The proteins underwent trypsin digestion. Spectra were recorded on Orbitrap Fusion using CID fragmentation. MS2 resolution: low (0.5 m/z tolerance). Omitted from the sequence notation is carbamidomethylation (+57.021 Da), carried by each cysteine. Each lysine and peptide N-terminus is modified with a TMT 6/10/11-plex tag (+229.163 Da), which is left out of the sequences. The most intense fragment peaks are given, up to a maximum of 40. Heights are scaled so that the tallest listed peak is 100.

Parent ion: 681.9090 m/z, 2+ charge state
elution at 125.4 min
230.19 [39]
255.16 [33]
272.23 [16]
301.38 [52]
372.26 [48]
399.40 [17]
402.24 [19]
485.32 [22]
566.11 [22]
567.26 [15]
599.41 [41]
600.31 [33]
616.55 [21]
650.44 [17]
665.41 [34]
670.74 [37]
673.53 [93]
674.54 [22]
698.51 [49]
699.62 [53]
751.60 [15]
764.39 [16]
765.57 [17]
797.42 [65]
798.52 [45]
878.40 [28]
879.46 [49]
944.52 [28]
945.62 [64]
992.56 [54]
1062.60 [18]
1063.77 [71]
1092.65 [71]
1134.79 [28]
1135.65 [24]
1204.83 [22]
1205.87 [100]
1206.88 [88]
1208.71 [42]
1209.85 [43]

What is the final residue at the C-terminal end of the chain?
Arginine, written R.

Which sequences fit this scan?
AALNVVFFPR (very high, 99%)

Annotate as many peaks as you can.
797.42 is b6, 301.38 is b1, 698.51 is b5, 372.26 is b2, 599.41 is b4, 665.41 is y5, 878.40 is y7, 944.52 is b7, 485.32 is b3, 566.11 is y4, 402.24 is y3-NH3, 1062.60 is y9, 764.39 is y6, 272.23 is y2

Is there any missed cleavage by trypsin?
Missed sites: 0.

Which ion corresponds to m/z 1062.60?
The peak at m/z 1062.60 belongs to y9, i.e. the last 9 residues (ALNVVFFPR), charge 1+.